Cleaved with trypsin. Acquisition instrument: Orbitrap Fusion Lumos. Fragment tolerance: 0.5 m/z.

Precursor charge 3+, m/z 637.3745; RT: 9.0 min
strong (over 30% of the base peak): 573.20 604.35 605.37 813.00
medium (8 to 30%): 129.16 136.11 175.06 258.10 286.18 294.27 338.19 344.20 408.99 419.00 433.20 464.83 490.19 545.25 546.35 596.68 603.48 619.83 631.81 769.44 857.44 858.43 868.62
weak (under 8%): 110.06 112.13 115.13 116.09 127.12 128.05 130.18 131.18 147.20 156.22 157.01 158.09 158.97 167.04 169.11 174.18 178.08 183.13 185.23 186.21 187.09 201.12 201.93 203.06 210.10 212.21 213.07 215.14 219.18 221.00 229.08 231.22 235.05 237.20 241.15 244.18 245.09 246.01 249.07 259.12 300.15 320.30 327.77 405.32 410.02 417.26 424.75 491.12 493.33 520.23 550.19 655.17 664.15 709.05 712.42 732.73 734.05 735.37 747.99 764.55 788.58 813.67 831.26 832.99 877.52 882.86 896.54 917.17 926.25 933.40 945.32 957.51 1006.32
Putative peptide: REPVLPRPPVPANALGAR (prob. 0.99)
Theoretical neutral mass: 1909.1010 Da
Error: +0.4 ppm
Intensity explained: 16%
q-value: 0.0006
Order not fixed by the main ion series: V4-V10, A12-G16
Peak assignments:
mz,ion
813.00,y16^2
769.44,y8
175.06,y1
619.83,b11^2
868.62,b17^2 or y9
129.16,a1
258.10,a2
286.18,b2
877.52,y17^2
764.55,y15^2
246.01,y2